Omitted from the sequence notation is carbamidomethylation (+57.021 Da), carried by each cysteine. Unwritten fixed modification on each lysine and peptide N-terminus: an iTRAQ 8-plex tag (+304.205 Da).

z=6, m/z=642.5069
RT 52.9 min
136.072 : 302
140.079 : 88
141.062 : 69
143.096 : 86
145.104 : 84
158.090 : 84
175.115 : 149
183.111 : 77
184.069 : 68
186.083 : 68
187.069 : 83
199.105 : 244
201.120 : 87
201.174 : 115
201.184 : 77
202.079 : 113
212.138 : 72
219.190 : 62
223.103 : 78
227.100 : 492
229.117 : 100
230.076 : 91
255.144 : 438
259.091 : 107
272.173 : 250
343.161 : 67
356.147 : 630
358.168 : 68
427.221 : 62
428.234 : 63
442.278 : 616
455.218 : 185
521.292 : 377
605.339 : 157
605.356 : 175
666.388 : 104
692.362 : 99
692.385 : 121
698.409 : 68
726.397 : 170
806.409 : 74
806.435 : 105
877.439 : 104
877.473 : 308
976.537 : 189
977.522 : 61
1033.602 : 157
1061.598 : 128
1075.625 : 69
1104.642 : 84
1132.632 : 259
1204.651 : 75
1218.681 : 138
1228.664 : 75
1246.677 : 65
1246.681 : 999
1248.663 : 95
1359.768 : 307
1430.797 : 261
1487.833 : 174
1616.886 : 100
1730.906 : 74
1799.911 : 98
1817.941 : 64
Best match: TDSRPSIANLAGENSFIDNLPEEVVANSYGLPR, probability 99%
Formula: C160[13C]7H265N46[15N]O57
Error: +12.7 ppm
Explained intensity: 51%
Order taken from the database: T1-D2, S3-I7, F16-E22, E23-V24, G30-L31, P32-R33
Fragment annotation: 272.173 y2, 442.278 y4, 605.339 y5, 692.362 y6, 806.409 y7, 877.439 y8, 976.537 y9, 1204.651 y11, 521.292 b2, 1061.598 b7, 1132.632 b8, 1246.677 b9, 1359.768 b10, 1430.797 b11, 1487.833 b12, 1616.886 b13, 1730.906 b14, 1817.941 b15, 158.090 y1-NH3, 255.144 y2-NH3, 1228.664 b9-H2O, 1799.911 b15-H2O, 1033.602 a7, 1104.642 a8, 1218.681 a9, 343.161 internal IDN, 356.147 internal PEE, 455.218 internal PEEV

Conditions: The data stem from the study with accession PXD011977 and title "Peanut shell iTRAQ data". This sample is of Arachis hypogaea origin. The sample: run type: fraction series; material: shell; extract: high-pH reversed-phase peptide fraction; itraq channels: mixed treatment conditions. Protein cleavage by trypsin. MS instrument: TripleTOF 5600.